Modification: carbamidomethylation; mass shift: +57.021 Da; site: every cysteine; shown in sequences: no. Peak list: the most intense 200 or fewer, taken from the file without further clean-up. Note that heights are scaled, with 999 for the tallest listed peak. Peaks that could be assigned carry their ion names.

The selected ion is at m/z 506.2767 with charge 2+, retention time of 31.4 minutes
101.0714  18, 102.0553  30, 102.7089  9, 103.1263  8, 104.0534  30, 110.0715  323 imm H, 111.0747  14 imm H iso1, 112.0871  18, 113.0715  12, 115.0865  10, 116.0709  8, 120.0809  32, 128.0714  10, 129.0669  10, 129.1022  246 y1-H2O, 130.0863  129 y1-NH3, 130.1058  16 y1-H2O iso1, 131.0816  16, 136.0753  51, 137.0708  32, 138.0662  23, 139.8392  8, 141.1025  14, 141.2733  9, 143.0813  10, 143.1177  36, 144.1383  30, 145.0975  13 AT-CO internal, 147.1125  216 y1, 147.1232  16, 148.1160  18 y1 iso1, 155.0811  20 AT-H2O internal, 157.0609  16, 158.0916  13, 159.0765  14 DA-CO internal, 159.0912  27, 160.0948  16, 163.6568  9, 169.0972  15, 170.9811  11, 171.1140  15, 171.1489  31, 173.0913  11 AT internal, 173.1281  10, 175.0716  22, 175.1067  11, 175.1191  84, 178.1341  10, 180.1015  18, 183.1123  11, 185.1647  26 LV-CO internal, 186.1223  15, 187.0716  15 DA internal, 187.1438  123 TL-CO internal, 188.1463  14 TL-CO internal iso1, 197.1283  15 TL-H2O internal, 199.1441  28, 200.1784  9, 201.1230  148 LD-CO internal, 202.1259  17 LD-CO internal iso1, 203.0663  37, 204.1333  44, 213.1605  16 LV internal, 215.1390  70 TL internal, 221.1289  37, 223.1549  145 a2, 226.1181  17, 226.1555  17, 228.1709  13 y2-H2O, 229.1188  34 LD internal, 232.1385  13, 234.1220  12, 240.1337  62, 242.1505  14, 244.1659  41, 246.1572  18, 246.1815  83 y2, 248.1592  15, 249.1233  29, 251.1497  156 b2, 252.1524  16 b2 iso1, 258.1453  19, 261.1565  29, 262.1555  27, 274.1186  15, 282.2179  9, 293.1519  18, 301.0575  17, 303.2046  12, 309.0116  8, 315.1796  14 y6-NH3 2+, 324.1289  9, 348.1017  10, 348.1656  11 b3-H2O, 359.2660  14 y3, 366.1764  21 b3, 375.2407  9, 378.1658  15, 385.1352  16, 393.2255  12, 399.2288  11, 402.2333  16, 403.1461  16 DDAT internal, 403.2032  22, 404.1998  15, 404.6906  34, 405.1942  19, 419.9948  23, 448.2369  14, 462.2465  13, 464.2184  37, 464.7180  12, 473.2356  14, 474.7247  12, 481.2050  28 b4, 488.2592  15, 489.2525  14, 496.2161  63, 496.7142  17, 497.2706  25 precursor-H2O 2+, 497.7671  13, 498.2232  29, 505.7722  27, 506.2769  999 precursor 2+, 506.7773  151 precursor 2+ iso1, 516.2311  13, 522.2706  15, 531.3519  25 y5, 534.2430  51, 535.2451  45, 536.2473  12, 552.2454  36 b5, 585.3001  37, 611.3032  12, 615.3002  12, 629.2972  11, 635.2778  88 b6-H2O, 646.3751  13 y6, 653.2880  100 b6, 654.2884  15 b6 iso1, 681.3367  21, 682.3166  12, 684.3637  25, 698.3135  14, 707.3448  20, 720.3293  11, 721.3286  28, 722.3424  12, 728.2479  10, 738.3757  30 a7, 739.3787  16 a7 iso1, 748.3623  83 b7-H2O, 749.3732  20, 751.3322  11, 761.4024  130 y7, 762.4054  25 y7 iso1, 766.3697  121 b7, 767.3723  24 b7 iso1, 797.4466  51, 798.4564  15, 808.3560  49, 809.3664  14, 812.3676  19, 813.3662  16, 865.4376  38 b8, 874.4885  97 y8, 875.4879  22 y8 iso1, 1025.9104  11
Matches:
#1 HLDDATLVK 99%
Mods: none | Formula: C44H74N12O15 | Monoisotopic mass: 1010.5397 Da | Matched intensity: 63% | Backbone bonds with an ion: 8 of 8 | From protein: C2 DOCK-type domain-containing protein (AXG93_4542s1580, A0A176W0N7) | Organism: Marchantia polymorpha | Stretches of unproven order: none

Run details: The material is from Marchantia polymorpha. Experimental condition: run type: fraction series; material: thallus with rhizoids; pooled conditions: Tak-1, Tak-2, Mpfer-1, Mpmri-1; extract: strong cation exchange fractionation; fraction: SCX fraction 7. enzyme=trypsin. Which instrument and fragmentation? Q Exactive Plus and HCD.